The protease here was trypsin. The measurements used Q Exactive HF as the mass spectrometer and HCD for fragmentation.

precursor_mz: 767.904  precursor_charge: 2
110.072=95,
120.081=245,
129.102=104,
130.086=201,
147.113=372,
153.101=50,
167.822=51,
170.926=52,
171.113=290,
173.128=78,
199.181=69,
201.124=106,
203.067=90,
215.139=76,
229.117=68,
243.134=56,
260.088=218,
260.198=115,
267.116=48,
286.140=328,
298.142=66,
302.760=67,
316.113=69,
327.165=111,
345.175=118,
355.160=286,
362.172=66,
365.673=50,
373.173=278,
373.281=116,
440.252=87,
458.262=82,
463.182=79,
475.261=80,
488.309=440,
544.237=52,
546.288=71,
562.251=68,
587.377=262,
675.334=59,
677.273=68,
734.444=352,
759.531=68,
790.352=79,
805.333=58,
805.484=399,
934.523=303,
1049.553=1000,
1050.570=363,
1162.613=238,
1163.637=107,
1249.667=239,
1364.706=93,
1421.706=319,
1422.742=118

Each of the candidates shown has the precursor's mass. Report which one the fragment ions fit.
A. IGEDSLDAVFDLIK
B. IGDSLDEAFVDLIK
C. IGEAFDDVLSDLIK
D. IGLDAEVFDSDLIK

B, sequence IGDSLDEAFVDLIK. Counting the matched b and y ions gives 9 for A, 15 for B, 7 for C and 7 for D.

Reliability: confident
Labelled peaks: F immonium at 120.081; y1-H2O at 129.102; y1-NH3 at 130.086; y1 at 147.113; b2-H2O at 153.101; b2 at 171.113; internal SL-CO at 173.128; internal SL at 201.124; internal DS at 203.067; internal LD at 229.117; internal GDS at 260.088; y2 at 260.198; b3 at 286.140; internal DEA at 316.113; a4 at 345.175; b4-H2O at 355.160; internal FVD at 362.172; b4 at 373.173; y3 at 373.281; internal DEAF at 463.182; y4 at 488.309; y5 at 587.377; y6 at 734.444; y7 at 805.484; y8 at 934.523; y9 at 1049.553; y11 at 1249.667; y12 at 1364.706; y13 at 1421.706